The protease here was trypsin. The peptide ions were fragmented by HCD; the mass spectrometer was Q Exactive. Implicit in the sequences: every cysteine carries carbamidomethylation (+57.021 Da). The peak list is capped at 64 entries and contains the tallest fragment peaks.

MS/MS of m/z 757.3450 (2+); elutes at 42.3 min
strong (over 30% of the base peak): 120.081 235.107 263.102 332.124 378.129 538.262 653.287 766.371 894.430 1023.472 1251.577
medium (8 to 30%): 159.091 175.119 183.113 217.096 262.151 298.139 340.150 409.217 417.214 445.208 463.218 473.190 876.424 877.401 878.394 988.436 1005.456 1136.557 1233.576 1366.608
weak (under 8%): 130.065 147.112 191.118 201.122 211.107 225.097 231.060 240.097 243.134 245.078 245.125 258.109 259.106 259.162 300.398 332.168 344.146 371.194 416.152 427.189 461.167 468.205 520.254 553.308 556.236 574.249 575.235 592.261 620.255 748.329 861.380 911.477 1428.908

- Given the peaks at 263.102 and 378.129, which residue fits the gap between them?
  The observed gap, 115.027, agrees with the residue mass of serine (S) with formylation, 115.027.

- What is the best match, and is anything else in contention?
  FDS(fo)LEQLDEFSR [strong, 90%]

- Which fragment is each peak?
  120.081 Imm-F | 175.119 y1 | 231.060 DS(fo) internal | 235.107 a2 | 240.097 EQ-H2O internal | 243.134 LE internal | 245.078 DE internal | 245.125 y2-NH3 | 258.109 EQ internal | 262.151 y2 | 263.102 b2 | 344.146 DS(fo)L internal | 371.194 LEQ internal | 378.129 b3 | 409.217 y3 | 473.190 DS(fo)LE internal | 520.254 y4-H2O | 538.262 y4 | 592.261 a5 | 620.255 b5 | 653.287 y5 | 766.371 y6 | 876.424 y7-H2O | 877.401 y7-NH3 | 894.430 y7 | 1005.456 y8-H2O | 1023.472 y8 | 1136.557 y9 | 1233.576 y10-H2O | 1251.577 y10 | 1366.608 y11

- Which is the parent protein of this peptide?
  Cytochrome b559 subunit alpha (psbE, P56779), residues 70 to 81.